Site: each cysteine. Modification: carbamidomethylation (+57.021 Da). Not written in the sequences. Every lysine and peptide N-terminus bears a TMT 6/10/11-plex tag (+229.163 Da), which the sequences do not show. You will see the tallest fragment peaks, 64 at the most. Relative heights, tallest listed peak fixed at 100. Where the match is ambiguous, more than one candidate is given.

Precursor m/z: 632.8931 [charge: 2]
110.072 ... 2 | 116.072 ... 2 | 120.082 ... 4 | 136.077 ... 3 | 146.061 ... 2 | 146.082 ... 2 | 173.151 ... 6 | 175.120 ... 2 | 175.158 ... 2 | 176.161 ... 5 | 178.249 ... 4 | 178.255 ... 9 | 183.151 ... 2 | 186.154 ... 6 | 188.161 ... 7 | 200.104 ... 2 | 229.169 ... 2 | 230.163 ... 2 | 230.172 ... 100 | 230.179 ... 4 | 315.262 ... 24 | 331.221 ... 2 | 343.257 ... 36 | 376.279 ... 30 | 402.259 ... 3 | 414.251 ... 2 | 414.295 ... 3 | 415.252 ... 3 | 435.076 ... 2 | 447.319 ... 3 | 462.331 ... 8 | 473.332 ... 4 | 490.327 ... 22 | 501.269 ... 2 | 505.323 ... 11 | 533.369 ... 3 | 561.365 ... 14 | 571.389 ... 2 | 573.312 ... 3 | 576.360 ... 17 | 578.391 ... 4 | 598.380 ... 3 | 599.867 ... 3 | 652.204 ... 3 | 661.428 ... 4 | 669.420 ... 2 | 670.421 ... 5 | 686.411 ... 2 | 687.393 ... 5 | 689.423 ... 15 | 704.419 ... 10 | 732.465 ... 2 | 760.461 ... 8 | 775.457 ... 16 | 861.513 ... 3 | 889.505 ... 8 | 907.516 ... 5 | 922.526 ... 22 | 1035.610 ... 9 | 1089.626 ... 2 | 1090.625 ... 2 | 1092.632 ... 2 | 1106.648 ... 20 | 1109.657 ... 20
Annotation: y1 376.279; y2 505.323; y3 576.360; y4 704.419; y5 775.457; y6 922.526; b1 343.257; b2 490.327; b3 561.365; b4 689.423; b5 760.461; b6 889.505; y4-H2O 686.411; y4-NH3 687.393; a1 315.262; a2 462.331; a3 533.369; a4 661.428; a5 732.465; a6 861.513; int. AQ 200.104; imm. F 120.082; tag ion 230.172
Matches:
1. LFAQAEK, probability 0.99
Share of listed intensity explained: 68%; Backbone bonds with an ion: 6 of 6; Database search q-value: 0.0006; Measured neutral mass: 1263.772 Da; Order taken from the database: none

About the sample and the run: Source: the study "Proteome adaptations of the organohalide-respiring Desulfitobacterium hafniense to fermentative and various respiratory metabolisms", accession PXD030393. Species sampled: Desulfitobacterium hafniense DCB-2. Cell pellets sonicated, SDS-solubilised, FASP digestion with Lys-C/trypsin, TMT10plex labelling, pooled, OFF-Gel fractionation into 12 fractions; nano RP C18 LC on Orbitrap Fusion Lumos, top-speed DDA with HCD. Recorded for this sample: strain: DCB-2; material: cells; extract: OFF-Gel peptide fraction; fraction: 06. For digestion, trypsin was used. Instrument: Orbitrap Fusion Lumos (fragmentation by HCD).